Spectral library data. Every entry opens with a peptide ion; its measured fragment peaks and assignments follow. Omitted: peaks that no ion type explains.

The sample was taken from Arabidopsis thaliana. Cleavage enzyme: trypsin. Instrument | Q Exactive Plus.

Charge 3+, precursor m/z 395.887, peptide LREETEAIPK
84.0449 22 immonium E-H2O
84.0812 21 immonium K-NH3
86.0969 67 immonium L/I
102.0552 31 immonium E
129.1023 34 y1-H2O
130.0864 9 y1-NH3
147.1127 22 y1
203.1024 10 ET-CO internal
226.1546 14 y2-H2O
231.0976 9 ET internal
244.1652 100 y2
253.1658 11 b2-NH3
270.1918 6 b2
357.2513 7 y3
399.2352 6 b3
428.2855 14 y4
500.2826 8 a4
528.2765 21 b4
611.3128 11 b5-H2O
629.3242 11 b5
758.3647 8 b6
829.4073 6 b7
Match probability: 99%

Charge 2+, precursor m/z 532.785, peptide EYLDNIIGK
84.0450 9 immonium E-H2O
84.0813 13 immonium K-NH3
86.0969 100 immonium L/I
102.0553 9 a1
129.1022 19 y1-H2O
130.0863 7 y1-NH3
136.0756 28 immonium Y
147.1125 13 y1
186.1237 6 y2-H2O
204.1339 35 y2
228.1343 4 NI internal
230.0770 5 DN internal
265.1181 27 a2
293.1131 5 b2
317.2178 19 y3
343.1602 17 LDN internal
430.3028 5 y4
456.2458 8 LDNI internal
544.3452 5 y5
659.3715 27 y6
730.3380 6 b6-H2O
772.4557 16 y7
Match probability: 99%

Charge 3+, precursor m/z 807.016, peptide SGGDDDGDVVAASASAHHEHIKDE
202.0819 48 b3
230.0771 25 GGD internal
317.1092 59 b4
391.1822 93 y3
403.1094 48 GDDD internal
414.1230 23 b5-H2O
432.1340 34 b5
504.2638 27 y4
529.1547 25 b6-H2O
547.1620 22 b6
701.2050 31 b8-H2O
716.3343 45 y13++
719.2134 35 b8
751.8549 77 y14++
770.3700 26 y6
800.2668 20 b9-H2O
801.3867 100 y15++
850.9185 41 y16++
851.4253 61 y16++ isotope
907.4273 48 y7
936.9451 79 y18++
994.4556 50 y19++
1051.9791 21 y20++
1052.4727 46 y20++ isotope
1273.5912 25 y11
1360.6234 34 y12
1431.6692 25 y13
1502.6959 32 y14
Match probability: 99%